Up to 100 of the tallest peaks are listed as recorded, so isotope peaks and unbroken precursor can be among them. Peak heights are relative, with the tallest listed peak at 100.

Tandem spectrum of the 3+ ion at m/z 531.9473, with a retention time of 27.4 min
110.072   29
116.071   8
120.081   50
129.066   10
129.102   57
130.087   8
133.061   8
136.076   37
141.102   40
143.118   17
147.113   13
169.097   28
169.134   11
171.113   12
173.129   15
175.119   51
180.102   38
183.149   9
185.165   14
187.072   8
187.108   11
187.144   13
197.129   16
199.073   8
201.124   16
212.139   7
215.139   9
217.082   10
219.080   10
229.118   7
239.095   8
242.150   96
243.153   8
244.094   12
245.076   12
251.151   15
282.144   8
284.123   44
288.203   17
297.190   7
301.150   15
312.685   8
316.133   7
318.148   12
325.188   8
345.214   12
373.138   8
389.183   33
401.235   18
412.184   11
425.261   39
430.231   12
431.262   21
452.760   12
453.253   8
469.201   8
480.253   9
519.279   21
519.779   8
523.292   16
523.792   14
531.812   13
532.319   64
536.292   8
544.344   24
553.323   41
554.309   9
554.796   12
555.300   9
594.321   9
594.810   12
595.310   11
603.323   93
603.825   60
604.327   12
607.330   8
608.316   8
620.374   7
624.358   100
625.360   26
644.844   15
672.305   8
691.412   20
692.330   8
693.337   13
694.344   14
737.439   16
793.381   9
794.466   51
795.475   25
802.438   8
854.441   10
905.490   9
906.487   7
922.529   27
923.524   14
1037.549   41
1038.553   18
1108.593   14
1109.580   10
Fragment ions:
175.12	y1
288.20	y2
425.26	y3
553.32	y4
624.36	y5
312.69	y5²⁺
737.44	y6
794.47	y7
922.53	y8
1037.55	y9
519.28	y9²⁺
1108.59	y10
554.80	y10²⁺
603.32	y11²⁺
129.07	b2
242.15	b3
389.18	b4
672.31	b7
536.29	y4-NH3
607.33	y5-NH3
905.49	y8-NH3
453.25	y8-NH3²⁺
594.32	y11-H2O²⁺
594.81	y11-NH3²⁺
325.19	b4-CH4SO
793.38	b9-CH4SO
141.10	int. PA-CO
143.12	int. GL-CO
169.10	int. PA
171.11	int. GL
187.07	int. AD
244.09	int. DQ
251.15	int. HL
284.12	int. PAD
316.13	int. M(+15.99)PA
318.15	int. GLM(+15.99)
412.18	int. PADQ
469.20	int. PADQG
110.07	immonium H
243.15	b3 iso1
519.78	y9²⁺ iso1
555.30	y10²⁺ iso1
595.31	y11-NH3²⁺ iso1
603.83	y11²⁺ iso1
604.33	y11²⁺ iso2
625.36	y5 iso1
795.48	y7 iso1
906.49	y8-NH3 iso1
923.52	y8 iso1
1038.55	y9 iso1
Sequence: AGLM(+15.99)PADQGIAQHLR (99%)
Chemical formula: C67H112N22O21S; Monoisotopic mass: 1592.8093 Da; Precursor error: +6.7 ppm; Share of listed intensity explained: 61%; Cleavages seen: 13 of 14; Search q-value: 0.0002; Observed mass: 1592.820 Da

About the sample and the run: Proteolysis was carried out with trypsin. Precursors were fragmented using HCD; instrument: Q Exactive.